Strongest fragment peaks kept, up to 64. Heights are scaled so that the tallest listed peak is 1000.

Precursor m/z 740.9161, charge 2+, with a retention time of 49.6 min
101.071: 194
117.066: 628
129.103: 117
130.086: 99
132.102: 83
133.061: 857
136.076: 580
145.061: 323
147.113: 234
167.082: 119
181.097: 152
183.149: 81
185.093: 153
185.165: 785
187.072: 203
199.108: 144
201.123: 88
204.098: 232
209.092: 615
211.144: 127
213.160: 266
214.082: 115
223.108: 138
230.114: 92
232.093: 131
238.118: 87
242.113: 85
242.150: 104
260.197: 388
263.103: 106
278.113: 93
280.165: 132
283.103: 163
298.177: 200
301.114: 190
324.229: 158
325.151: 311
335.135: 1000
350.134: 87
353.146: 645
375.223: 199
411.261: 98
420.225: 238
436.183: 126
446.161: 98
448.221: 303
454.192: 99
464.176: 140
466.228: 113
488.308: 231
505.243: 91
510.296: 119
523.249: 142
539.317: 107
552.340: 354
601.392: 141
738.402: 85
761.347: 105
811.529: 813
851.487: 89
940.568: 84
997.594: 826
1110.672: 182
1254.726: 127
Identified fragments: 147.11 (y1 +K) | 260.20 (y2 +I) | 375.22 (y3 +D) | 488.31 (y4 +L) | 601.39 (y5 +L) | 811.53 (y7 +PL) | 940.57 (y8 +E) | 997.59 (y9 +G) | 1110.67 (y10 +L) | 1254.73 (y12 +GS) | 129.10 (y1-H2O) | 130.09 (y1-NH3) | 209.09 (b2-H2O) | 353.15 (b4-H2O) | 466.23 (b5-H2O) | 523.25 (b6-H2O) | 199.11 (a2) | 242.11 (PGS internal) | 324.23 (PLL internal) | 552.34 (PLLLD internal)
Likeliest peptide: EPGSLGEPLLLDIK
Match probability: 99%
Elemental formula: C67H113N15O22 | Calculated monoisotopic mass: 1479.8185 Da | Share of listed intensity explained: 37% | Cleavages seen: 10 of 13 | Precursor neutral mass: 1479.818 Da | Order not shown by the fragments: E1-P2, G3-S4, P8-L9

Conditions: Peptides were generated by digestion with trypsin. Tandem mass spectra were obtained on Q Exactive HF by means of HCD fragmentation.